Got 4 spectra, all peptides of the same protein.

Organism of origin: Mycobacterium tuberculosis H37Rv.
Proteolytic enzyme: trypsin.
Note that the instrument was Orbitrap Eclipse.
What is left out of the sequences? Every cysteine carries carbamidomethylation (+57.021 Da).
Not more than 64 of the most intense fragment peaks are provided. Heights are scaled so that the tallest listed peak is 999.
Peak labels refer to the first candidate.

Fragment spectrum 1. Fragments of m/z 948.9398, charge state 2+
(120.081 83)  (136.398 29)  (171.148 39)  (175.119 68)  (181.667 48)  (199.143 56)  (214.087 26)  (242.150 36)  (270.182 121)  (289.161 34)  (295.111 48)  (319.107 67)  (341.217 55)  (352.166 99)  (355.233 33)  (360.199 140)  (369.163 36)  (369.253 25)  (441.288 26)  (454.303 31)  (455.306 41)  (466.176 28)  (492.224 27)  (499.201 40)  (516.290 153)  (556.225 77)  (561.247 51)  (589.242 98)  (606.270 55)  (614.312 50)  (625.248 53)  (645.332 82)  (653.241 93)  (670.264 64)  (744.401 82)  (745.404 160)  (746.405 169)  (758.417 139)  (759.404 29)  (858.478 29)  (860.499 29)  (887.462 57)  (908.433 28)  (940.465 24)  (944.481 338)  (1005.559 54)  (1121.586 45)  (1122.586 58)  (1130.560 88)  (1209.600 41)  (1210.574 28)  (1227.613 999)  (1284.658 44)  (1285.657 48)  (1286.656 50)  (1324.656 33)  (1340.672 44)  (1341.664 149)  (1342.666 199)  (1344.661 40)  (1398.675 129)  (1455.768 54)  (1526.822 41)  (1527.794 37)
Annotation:
mz,ion
175.119,y1
289.161,y2
360.199,y3
516.290,y5
645.332,y6
758.417,y7
887.462,y8
944.481,y9
1130.560,y10
1227.613,y11
614.312,y11^2+
1341.664,y12
1398.675,y13
352.166,b3
499.201,b4
556.225,b5
670.264,b6
1209.600,y11-18
492.224,b5-64
606.270,b6-64
653.241,b6-17
295.111,int FM[+15.9949]
319.107,int M[+15.9949]GN
466.176,int FM[+15.9949]GN
120.081,imm(F)
1342.666,y12 iso1
Sequence: FGFM[+15.9949]GNPWGELEGVANR (confidence 0.99)

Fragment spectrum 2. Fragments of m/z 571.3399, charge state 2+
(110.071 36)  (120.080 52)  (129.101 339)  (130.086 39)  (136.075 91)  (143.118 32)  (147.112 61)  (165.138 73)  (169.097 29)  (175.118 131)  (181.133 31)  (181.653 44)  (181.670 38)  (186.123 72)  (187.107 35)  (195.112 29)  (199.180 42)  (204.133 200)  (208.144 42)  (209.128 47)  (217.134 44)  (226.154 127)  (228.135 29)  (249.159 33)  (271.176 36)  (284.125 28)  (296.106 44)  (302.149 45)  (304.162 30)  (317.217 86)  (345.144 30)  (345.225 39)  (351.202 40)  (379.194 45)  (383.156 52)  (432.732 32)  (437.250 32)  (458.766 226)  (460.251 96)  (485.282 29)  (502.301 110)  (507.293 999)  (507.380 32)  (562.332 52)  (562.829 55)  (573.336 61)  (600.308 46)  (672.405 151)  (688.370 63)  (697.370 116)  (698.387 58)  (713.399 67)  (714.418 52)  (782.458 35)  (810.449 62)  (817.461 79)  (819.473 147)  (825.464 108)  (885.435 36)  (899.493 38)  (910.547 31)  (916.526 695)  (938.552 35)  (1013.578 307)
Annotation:
mz,ion
147.112,y1
204.133,y2
317.217,y3
502.301,y5
672.405,y7
819.473,y8
916.526,y9
458.766,y9^2+
1013.578,y10
507.293,y10^2+
226.154,b2
825.464,b8
938.552,b9
129.101,y1-18
130.086,y1-17
186.123,y2-18
187.107,y2-17
899.493,y9-17
208.144,b2-18
209.128,b2-17
910.547,a9
562.332,precursor-18^2+
562.829,precursor-17^2+
195.112,int PP
228.135,int GIG
302.149,int PFG
120.080,imm(F)
Sequence: KPPFGIGQIGK (confidence 0.99)

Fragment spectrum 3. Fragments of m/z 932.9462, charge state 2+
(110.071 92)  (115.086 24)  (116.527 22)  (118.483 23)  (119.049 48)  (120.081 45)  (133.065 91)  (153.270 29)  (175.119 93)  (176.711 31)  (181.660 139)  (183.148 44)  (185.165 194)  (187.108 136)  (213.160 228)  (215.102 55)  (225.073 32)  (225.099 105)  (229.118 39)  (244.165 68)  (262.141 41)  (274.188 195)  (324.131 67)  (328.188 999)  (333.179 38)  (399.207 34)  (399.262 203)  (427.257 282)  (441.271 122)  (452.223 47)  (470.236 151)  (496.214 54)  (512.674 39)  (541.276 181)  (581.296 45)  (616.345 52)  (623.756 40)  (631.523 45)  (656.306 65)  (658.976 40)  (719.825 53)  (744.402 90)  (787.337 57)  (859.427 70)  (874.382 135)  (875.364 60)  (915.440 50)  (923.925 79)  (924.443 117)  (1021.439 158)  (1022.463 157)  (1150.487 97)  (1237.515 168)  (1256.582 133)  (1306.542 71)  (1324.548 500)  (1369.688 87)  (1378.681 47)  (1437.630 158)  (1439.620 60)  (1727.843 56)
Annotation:
mz,ion
175.119,y1
274.188,y2
616.345,y5
744.402,y6
859.427,y7
1256.582,y10
1369.688,y11
1727.843,y15
225.099,b2
496.214,b5
787.337,b14-18^2+
923.925,precursor-18^2+
924.443,precursor-17^2+
110.071,imm(H)
120.081,imm(F)
Sequence: HSGVDLSFYDQINDVR (confidence 0.99)
Probable co-eluting peptide: VLDVISSEFSMDAHADK (2+), giving b2 213.160, y2 262.141, b3 328.188, y3 333.179, b4 427.257, y4 470.236, y5 541.276, y6 656.306, y9 1021.439, y10 1150.487, y11 1237.515, y12 1324.548, y13 1437.630

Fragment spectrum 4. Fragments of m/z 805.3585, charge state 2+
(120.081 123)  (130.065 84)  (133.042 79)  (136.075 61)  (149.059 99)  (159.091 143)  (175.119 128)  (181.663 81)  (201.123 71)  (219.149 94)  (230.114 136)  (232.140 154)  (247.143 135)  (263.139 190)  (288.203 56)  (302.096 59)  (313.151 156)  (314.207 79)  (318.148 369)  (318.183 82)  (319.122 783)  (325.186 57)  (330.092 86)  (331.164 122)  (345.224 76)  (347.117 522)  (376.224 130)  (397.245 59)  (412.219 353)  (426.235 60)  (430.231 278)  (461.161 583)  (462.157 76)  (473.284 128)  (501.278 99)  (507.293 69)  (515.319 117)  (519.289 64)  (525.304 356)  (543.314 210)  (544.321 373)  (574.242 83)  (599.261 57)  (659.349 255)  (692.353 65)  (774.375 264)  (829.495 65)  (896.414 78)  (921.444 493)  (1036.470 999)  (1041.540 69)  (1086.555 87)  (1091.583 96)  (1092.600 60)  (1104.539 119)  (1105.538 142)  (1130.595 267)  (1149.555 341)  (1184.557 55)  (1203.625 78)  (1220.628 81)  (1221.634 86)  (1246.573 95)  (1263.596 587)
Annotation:
mz,ion
175.119,y1
232.140,y2
345.224,y3
473.284,y5
544.321,y6
659.349,y7
774.375,y8
921.444,y9
1036.470,y10
1149.555,y11
1263.596,y12
347.117,b2
461.161,b3
574.242,b4
1246.573,y12-17
133.042,a1
319.122,a2
302.096,int DDA
120.081,imm(F)
159.091,imm(W)
Sequence: CWNIDFDDAGAIGR (confidence 0.99)

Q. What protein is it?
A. Glycine--tRNA ligase (glyQS, P9WFV7).

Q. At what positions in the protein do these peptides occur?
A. KPPFGIGQIGK (184-194), FGFMGNPWGELEGVANR (275-291), HSGVDLSFYDQINDVR (302-317), CWNIDFDDAGAIGR (395-408).

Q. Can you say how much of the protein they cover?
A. Coverage = 58/463 residues = 13%.